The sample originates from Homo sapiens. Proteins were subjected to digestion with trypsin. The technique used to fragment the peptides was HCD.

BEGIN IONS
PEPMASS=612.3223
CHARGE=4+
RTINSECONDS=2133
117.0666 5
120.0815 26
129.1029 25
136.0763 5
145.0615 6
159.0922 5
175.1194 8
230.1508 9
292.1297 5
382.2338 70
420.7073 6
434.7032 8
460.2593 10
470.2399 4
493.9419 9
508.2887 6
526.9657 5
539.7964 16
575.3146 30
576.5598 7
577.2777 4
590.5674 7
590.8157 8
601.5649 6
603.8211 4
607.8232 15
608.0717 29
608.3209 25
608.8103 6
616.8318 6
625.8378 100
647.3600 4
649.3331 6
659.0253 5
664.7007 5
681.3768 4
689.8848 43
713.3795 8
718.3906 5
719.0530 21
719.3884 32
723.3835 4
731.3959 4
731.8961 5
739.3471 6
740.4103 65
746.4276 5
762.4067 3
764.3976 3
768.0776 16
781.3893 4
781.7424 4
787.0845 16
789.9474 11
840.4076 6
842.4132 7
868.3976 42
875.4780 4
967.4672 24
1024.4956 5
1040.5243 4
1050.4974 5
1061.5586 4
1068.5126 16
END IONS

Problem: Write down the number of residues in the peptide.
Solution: The peptide has 20 residues.

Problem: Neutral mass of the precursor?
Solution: It is 2445.260 Da, since (m/z − 1.00728) × 4 gives that value.

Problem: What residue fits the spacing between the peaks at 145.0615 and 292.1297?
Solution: Subtraction gives 147.0682, which matches the residue mass of phenylalanine (F) (147.0684).

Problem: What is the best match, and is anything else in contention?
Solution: SGFYRQEVTKTAWEVRAVYR [0.99]

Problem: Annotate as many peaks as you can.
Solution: 117.0666 a2, 120.0815 imm(F), 136.0763 imm(Y), 145.0615 b2, 159.0922 imm(W), 175.1194 y1, 230.1508 TK internal, 292.1297 b3, 382.2338 y6^2+, 434.7032 b7^2+, 460.2593 y11^3+, 493.9419 y12^3+, 508.2887 y4, 526.9657 y13^3+, 539.7964 y8^2+, 575.3146 y9^2+, 577.2777 YRQE internal, 590.5674 y19^4+, 590.8157 y19^4+ isotope, 607.8232 precursor-H2O^4+, 608.0717 precursor-NH3^4+, 608.3209 precursor-NH3^4+ isotope, 616.8318 y10-H2O^2+, 625.8378 y10^2+, 647.3600 y5-NH3, 649.3331 b11^2+, 664.7007 y16^3+, 681.3768 y11-NH3^2+, 689.8848 y11^2+, 719.0530 y17^3+, 719.3884 y17^3+ isotope, 731.8961 y12-NH3^2+, 740.4103 y12^2+, 746.4276 y6-NH3, 768.0776 y18^3+, 787.0845 y19^3+, 789.9474 y13^2+, 840.4076 a7, 842.4132 b14^2+, 868.3976 b7, 875.4780 y7-NH3, 967.4672 b8, 1040.5243 a9, 1050.4974 b9-H2O, 1061.5586 y8-NH3, 1068.5126 b9